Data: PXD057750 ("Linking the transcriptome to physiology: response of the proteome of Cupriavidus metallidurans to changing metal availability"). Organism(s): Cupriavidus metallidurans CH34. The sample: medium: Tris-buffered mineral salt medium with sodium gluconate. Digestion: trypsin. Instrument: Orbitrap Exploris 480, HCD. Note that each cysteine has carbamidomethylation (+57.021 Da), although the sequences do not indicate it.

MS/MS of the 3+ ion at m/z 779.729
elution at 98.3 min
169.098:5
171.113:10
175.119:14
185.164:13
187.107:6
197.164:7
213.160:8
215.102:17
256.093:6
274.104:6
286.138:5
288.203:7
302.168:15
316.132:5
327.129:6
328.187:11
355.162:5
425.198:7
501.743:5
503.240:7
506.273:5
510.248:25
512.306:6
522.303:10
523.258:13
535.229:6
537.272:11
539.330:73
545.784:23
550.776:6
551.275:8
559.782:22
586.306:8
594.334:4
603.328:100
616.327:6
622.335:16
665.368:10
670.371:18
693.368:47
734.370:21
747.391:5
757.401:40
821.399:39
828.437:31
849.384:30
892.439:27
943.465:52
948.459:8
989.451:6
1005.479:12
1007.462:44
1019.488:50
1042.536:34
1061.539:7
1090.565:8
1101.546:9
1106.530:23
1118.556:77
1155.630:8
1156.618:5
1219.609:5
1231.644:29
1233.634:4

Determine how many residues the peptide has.
It contains 22 residues.

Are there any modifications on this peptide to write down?
Yes. Modification entry: oxidation on M20.

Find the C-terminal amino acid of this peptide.
Arginine, written R.

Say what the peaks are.
* 169.098 = int AP
* 171.113 = b2+
* 175.119 = y1+
* 185.164 = int VI-CO
* 187.107 = int DV-CO
* 213.160 = int VI
* 215.102 = int DV
* 256.093 = int DAS-H2O
* 274.104 = int DAS
* 286.138 = int VDA
* 288.203 = y2+
* 302.168 = y5++
* 316.132 = int SMP
* 327.129 = int PND
* 328.187 = int DVI
* 355.162 = b4-NH3+
* 506.273 = y4+
* 510.248 = b10++
* 539.330 = y5-CH4SO+
* 550.776 = b11-H2O++
* 551.275 = b11-NH3++
* 559.782 = b11++
* 586.306 = y5-NH3+
* 594.334 = a6+
* 603.328 = y5+
* 616.327 = b12++
* 622.335 = b6+
* 665.368 = a7+
* 670.371 = y6-CH4SO+
* 693.368 = b7+
* 734.370 = y6+
* 757.401 = y7-CH4SO+
* 821.399 = y7+
* 828.437 = y8-CH4SO+
* 892.439 = y8+
* 943.465 = b19-NH3++
* 989.451 = y9-H2O+
* 1007.462 = y9+
* 1019.488 = b10+
* 1042.536 = y10-CH4SO+
* 1090.565 = a11+
* 1106.530 = y10+
* 1118.556 = b11+
* 1219.609 = y11+
* 1231.644 = b12+

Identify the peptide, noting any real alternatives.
{"GISNLHAPNDVIVDASMPAM[+15.9949]IR": 0.99}